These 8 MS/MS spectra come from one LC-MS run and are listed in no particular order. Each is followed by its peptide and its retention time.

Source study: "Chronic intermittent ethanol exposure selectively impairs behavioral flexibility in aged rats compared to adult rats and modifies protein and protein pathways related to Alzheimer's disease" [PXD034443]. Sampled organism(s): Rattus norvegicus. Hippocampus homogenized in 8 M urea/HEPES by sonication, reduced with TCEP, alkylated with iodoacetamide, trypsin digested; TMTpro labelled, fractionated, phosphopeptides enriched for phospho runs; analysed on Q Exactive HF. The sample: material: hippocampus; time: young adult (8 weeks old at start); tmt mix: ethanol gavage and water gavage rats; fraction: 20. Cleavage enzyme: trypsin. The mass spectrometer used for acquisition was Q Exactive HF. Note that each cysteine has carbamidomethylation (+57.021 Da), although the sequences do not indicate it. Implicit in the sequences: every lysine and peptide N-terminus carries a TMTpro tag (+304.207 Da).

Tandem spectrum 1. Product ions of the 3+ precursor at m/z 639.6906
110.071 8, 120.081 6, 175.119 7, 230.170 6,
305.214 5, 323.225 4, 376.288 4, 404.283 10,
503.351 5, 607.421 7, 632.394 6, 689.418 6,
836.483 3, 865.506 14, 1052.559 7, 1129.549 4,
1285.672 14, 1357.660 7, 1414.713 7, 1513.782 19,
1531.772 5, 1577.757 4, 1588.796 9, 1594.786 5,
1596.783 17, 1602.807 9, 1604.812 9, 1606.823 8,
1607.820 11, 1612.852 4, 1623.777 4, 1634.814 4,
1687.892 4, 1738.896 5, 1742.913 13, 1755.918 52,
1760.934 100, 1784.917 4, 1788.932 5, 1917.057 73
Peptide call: VVEGFTDEEKR, 0.99
Peaks accounted for:
110.071 8 unassigned, 120.081 6 F immonium, 175.119 7 y1, 230.170 6 unassigned,
305.214 5 intact tag, 323.225 4 unassigned, 376.288 4 a1, 404.283 10 b1,
503.351 5 b2, 607.421 7 y2, 632.394 6 b3, 689.418 6 b4,
836.483 3 b5, 865.506 14 y4, 1052.559 7 b7, 1129.549 4 unassigned,
1285.672 14 y8, 1357.660 7 unassigned, 1414.713 7 y9, 1513.782 19 y10,
1531.772 5 unassigned, 1577.757 4 unassigned, 1588.796 9 unassigned, 1594.786 5 unassigned,
1596.783 17 unassigned, 1602.807 9 unassigned, 1604.812 9 unassigned, 1606.823 8 unassigned,
1607.820 11 unassigned, 1612.852 4 unassigned, 1623.777 4 unassigned, 1634.814 4 unassigned,
1687.892 4 unassigned, 1738.896 5 unassigned, 1742.913 13 unassigned, 1755.918 52 unassigned,
1760.934 100 unassigned, 1784.917 4 unassigned, 1788.932 5 unassigned, 1917.057 73 precursor
Eluted at 47.9 min

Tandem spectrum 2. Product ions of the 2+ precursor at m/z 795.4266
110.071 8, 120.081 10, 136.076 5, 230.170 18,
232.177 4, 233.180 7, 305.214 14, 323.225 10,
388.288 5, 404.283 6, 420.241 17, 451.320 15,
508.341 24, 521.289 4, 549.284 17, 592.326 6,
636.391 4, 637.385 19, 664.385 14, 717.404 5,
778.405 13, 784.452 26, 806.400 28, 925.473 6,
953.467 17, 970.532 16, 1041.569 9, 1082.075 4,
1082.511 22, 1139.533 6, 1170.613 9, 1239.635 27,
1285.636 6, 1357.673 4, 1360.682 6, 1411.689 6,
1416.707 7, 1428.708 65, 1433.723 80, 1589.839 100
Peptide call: DEAWFEGK, 0.99
Peaks accounted for:
110.071 8 unassigned, 120.081 10 F immonium, 136.076 5 unassigned, 230.170 18 unassigned,
232.177 4 unassigned, 233.180 7 unassigned, 305.214 14 intact tag, 323.225 10 unassigned,
388.288 5 unassigned, 404.283 6 unassigned, 420.241 17 b1, 451.320 15 y1,
508.341 24 y2, 521.289 4 y6²⁺, 549.284 17 b2, 592.326 6 a3,
636.391 4 unassigned, 637.385 19 y3, 664.385 14 unassigned, 717.404 5 unassigned,
778.405 13 a4, 784.452 26 y4, 806.400 28 b4, 925.473 6 a5,
953.467 17 b5, 970.532 16 y5, 1041.569 9 y6, 1082.075 4 unassigned,
1082.511 22 b6, 1139.533 6 b7, 1170.613 9 y7, 1239.635 27 unassigned,
1285.636 6 unassigned, 1357.673 4 unassigned, 1360.682 6 unassigned, 1411.689 6 unassigned,
1416.707 7 unassigned, 1428.708 65 unassigned, 1433.723 80 unassigned, 1589.839 100 precursor
Eluted at 65.7 min

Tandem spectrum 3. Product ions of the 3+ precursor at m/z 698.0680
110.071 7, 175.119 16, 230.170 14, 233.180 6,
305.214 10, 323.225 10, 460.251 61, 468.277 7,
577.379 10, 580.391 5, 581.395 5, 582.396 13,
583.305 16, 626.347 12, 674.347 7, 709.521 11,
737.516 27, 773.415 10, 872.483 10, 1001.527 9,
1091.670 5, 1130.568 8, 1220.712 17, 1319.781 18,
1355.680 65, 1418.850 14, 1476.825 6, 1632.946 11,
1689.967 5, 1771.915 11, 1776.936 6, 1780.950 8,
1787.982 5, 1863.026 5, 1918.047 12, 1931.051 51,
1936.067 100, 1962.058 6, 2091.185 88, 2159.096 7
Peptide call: KPQEEVVVDGVER, 0.99
Peaks accounted for:
110.071 7 unassigned, 175.119 16 y1, 230.170 14 unassigned, 233.180 6 unassigned,
305.214 10 intact tag, 323.225 10 unassigned, 460.251 61 y4, 468.277 7 unassigned,
577.379 10 unassigned, 580.391 5 unassigned, 581.395 5 unassigned, 582.396 13 unassigned,
583.305 16 unassigned, 626.347 12 unassigned, 674.347 7 y6, 709.521 11 a1,
737.516 27 b1, 773.415 10 y7, 872.483 10 y8, 1001.527 9 y9,
1091.670 5 b4, 1130.568 8 y10, 1220.712 17 b5, 1319.781 18 b6,
1355.680 65 y12, 1418.850 14 b7, 1476.825 6 unassigned, 1632.946 11 b9,
1689.967 5 b10, 1771.915 11 unassigned, 1776.936 6 unassigned, 1780.950 8 unassigned,
1787.982 5 unassigned, 1863.026 5 unassigned, 1918.047 12 unassigned, 1931.051 51 unassigned,
1936.067 100 unassigned, 1962.058 6 unassigned, 2091.185 88 unassigned, 2159.096 7 unassigned
Eluted at 45.0 min

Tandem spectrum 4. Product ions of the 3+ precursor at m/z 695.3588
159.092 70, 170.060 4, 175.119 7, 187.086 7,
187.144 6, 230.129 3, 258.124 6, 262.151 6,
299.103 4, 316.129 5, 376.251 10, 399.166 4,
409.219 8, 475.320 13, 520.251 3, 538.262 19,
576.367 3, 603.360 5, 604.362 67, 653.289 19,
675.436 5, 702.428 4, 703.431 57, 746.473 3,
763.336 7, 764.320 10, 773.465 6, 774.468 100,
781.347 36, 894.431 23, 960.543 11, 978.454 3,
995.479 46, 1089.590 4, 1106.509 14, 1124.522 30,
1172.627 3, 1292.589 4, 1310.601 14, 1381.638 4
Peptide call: AVEVAWETLQDEFSR, 0.99
Peaks accounted for:
159.092 70 W immonium, 170.060 4 unassigned, 175.119 7 y1, 187.086 7 unassigned,
187.144 6 unassigned, 230.129 3 internal AW-CO, 258.124 6 internal AW, 262.151 6 y2,
299.103 4 unassigned, 316.129 5 internal WE, 376.251 10 b1, 399.166 4 unassigned,
409.219 8 y3, 475.320 13 b2, 520.251 3 y4-H2O, 538.262 19 y4,
576.367 3 a3, 603.360 5 unassigned, 604.362 67 b3, 653.289 19 y5,
675.436 5 a4, 702.428 4 unassigned, 703.431 57 b4, 746.473 3 a5,
763.336 7 y6-H2O, 764.320 10 y6-NH3, 773.465 6 unassigned, 774.468 100 b5,
781.347 36 y6, 894.431 23 y7, 960.543 11 b6, 978.454 3 y8-NH3,
995.479 46 y8, 1089.590 4 b7, 1106.509 14 y9-H2O, 1124.522 30 y9,
1172.627 3 b8-H2O, 1292.589 4 y10-H2O, 1310.601 14 y10, 1381.638 4 y11
Eluted at 99.2 min

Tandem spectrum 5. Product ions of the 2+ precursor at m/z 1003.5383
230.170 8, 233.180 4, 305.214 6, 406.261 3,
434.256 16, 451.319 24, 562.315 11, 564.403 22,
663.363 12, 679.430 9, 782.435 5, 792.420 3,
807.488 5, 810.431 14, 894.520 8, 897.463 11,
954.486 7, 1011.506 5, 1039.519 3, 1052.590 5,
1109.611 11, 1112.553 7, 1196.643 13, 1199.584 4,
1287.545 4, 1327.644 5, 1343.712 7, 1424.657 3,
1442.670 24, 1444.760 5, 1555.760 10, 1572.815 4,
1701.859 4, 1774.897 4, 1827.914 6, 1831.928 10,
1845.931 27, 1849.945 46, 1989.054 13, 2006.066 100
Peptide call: EQTFSGGTSQDIK, 0.99
Peaks accounted for:
230.170 8 unassigned, 233.180 4 unassigned, 305.214 6 intact tag, 406.261 3 a1,
434.256 16 b1, 451.319 24 y1, 562.315 11 b2, 564.403 22 y2,
663.363 12 b3, 679.430 9 y3, 782.435 5 a4, 792.420 3 b4-H2O,
807.488 5 y4, 810.431 14 b4, 894.520 8 y5, 897.463 11 b5,
954.486 7 b6, 1011.506 5 b7, 1039.519 3 unassigned, 1052.590 5 y7,
1109.611 11 y8, 1112.553 7 b8, 1196.643 13 y9, 1199.584 4 b9,
1287.545 4 unassigned, 1327.644 5 b10, 1343.712 7 y10, 1424.657 3 b11-H2O,
1442.670 24 b11, 1444.760 5 y11, 1555.760 10 b12, 1572.815 4 y12,
1701.859 4 unassigned, 1774.897 4 unassigned, 1827.914 6 unassigned, 1831.928 10 unassigned,
1845.931 27 unassigned, 1849.945 46 unassigned, 1989.054 13 unassigned, 2006.066 100 precursor
Eluted at 47.4 min

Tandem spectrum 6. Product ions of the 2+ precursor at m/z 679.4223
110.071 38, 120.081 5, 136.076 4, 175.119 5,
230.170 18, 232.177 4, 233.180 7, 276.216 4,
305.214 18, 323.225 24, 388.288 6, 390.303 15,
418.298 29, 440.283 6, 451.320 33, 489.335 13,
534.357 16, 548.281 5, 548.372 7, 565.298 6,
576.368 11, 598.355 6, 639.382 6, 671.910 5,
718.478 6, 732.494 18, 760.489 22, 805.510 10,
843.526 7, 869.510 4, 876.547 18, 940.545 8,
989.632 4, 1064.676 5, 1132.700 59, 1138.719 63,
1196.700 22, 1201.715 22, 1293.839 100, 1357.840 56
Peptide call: IASAIM[+15.9949]K, 0.99
Peaks accounted for:
110.071 38 unassigned, 120.081 5 unassigned, 136.076 4 unassigned, 175.119 5 unassigned,
230.170 18 unassigned, 232.177 4 unassigned, 233.180 7 unassigned, 276.216 4 unassigned,
305.214 18 intact tag, 323.225 24 unassigned, 388.288 6 unassigned, 390.303 15 a1,
418.298 29 b1, 440.283 6 unassigned, 451.320 33 y1, 489.335 13 b2,
534.357 16 y2-CH4SO, 548.281 5 unassigned, 548.372 7 a3, 565.298 6 unassigned,
576.368 11 b3, 598.355 6 y2, 639.382 6 unassigned, 671.910 5 unassigned,
718.478 6 y4-CH4SO, 732.494 18 a5, 760.489 22 b5, 805.510 10 y5-CH4SO,
843.526 7 b6-CH4SO, 869.510 4 y5, 876.547 18 y6-CH4SO, 940.545 8 y6,
989.632 4 unassigned, 1064.676 5 unassigned, 1132.700 59 unassigned, 1138.719 63 unassigned,
1196.700 22 unassigned, 1201.715 22 unassigned, 1293.839 100 unassigned, 1357.840 56 precursor
Eluted at 54.4 min

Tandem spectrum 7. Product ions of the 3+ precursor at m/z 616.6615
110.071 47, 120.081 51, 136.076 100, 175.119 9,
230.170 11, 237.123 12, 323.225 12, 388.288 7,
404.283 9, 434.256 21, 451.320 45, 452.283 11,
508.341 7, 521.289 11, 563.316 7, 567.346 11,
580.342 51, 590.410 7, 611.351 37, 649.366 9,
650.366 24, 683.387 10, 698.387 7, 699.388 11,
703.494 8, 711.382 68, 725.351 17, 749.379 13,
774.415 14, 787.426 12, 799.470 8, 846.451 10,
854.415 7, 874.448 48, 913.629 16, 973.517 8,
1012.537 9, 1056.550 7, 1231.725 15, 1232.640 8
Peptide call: FQMYVTYCK, 0.99
Peaks accounted for:
110.071 47 unassigned, 120.081 51 F immonium, 136.076 100 Y immonium, 175.119 9 unassigned,
230.170 11 unassigned, 237.123 12 unassigned, 323.225 12 unassigned, 388.288 7 unassigned,
404.283 9 unassigned, 434.256 21 unassigned, 451.320 45 y1, 452.283 11 b1,
508.341 7 unassigned, 521.289 11 unassigned, 563.316 7 b2-NH3, 567.346 11 unassigned,
580.342 51 b2, 590.410 7 unassigned, 611.351 37 y2, 649.366 9 unassigned,
650.366 24 unassigned, 683.387 10 a3, 698.387 7 unassigned, 699.388 11 unassigned,
703.494 8 unassigned, 711.382 68 b3, 725.351 17 unassigned, 749.379 13 unassigned,
774.415 14 y3, 787.426 12 unassigned, 799.470 8 unassigned, 846.451 10 a4,
854.415 7 unassigned, 874.448 48 b4, 913.629 16 unassigned, 973.517 8 b5,
1012.537 9 unassigned, 1056.550 7 b6-H2O, 1231.725 15 unassigned, 1232.640 8 unassigned
Eluted at 73.7 min

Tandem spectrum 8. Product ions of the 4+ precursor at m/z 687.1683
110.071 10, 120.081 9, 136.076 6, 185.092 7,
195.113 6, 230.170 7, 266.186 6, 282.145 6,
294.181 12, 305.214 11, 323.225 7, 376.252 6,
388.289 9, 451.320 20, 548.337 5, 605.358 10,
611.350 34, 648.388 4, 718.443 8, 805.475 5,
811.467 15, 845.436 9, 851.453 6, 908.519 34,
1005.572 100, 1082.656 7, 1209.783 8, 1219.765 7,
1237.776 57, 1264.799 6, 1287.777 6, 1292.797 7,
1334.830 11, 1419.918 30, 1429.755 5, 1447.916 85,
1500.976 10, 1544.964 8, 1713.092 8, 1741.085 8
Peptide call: AATGISKPLPPVPPSICK, 0.99
Peaks accounted for:
110.071 10 unassigned, 120.081 9 unassigned, 136.076 6 unassigned, 185.092 7 internal PS,
195.113 6 internal PP, 230.170 7 unassigned, 266.186 6 unassigned, 282.145 6 internal PPS,
294.181 12 internal PPV, 305.214 11 intact tag, 323.225 7 unassigned, 376.252 6 b1,
388.289 9 unassigned, 451.320 20 y1, 548.337 5 b3, 605.358 10 b4,
611.350 34 y2, 648.388 4 unassigned, 718.443 8 b5, 805.475 5 b6,
811.467 15 y4, 845.436 9 unassigned, 851.453 6 unassigned, 908.519 34 y5,
1005.572 100 y6, 1082.656 7 unassigned, 1209.783 8 a7, 1219.765 7 b7-H2O,
1237.776 57 b7, 1264.799 6 unassigned, 1287.777 6 unassigned, 1292.797 7 unassigned,
1334.830 11 b8, 1419.918 30 a9, 1429.755 5 unassigned, 1447.916 85 b9,
1500.976 10 unassigned, 1544.964 8 b10, 1713.092 8 a12, 1741.085 8 b12
Eluted at 70.8 min